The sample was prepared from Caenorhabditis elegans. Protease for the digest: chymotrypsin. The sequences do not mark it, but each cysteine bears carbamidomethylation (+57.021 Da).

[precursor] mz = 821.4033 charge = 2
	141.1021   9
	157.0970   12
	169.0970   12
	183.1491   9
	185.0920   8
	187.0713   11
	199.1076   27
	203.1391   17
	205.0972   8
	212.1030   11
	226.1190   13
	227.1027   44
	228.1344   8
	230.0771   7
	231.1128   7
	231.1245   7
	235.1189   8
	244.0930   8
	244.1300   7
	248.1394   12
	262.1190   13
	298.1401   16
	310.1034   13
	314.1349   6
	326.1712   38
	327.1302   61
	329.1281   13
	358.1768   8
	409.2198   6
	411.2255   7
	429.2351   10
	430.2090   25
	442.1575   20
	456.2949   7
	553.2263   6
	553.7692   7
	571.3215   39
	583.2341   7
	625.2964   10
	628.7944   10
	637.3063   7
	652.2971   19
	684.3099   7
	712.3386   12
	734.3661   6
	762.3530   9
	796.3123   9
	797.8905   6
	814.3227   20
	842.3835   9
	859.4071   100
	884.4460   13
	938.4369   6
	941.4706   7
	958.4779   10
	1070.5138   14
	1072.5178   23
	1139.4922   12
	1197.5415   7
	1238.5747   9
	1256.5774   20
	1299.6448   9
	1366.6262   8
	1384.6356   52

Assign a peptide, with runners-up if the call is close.
#1 GVADGGINVPHSESRF | 0.99

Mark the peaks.
157.0970: b(2) | 228.1344: b(3) | 230.0771: int. DGG | 244.0930: int. ADG | 409.2198: y(3) | 625.2964: y(5) | 652.2971: b(14)-NH3++ | 762.3530: y(6) | 842.3835: y(7)-NH3 | 859.4071: y(7) | 958.4779: y(8) | 1072.5178: y(9) | 1299.6448: y(12)

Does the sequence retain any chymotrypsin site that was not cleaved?
Count: 0.

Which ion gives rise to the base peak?
m/z 859.4071 is due to y(7), that is, the last 7 residues (PHSESRF), charge 1+.